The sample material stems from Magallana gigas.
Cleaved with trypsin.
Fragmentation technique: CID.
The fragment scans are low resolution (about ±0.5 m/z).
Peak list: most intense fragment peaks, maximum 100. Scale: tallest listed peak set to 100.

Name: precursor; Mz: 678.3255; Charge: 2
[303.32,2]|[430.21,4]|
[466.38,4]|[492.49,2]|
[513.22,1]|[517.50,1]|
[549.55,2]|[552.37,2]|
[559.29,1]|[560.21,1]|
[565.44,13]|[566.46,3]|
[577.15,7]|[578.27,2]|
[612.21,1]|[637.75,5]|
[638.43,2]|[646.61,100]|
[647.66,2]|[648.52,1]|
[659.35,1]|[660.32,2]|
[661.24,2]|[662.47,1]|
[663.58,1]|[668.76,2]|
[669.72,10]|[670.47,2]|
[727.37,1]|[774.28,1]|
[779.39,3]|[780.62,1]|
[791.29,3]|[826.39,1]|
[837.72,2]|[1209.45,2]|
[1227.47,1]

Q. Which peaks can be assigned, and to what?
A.
466.38  y3
565.44  y4
779.39  y6
430.21  b4
577.15  b5
791.29  b7
566.46  y4+i
578.27  b5+i

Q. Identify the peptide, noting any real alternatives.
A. (pyro)-QFNGM(ox)VDVYRK, very strong, 99%

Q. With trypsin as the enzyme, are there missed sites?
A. 1, C-terminal to R10.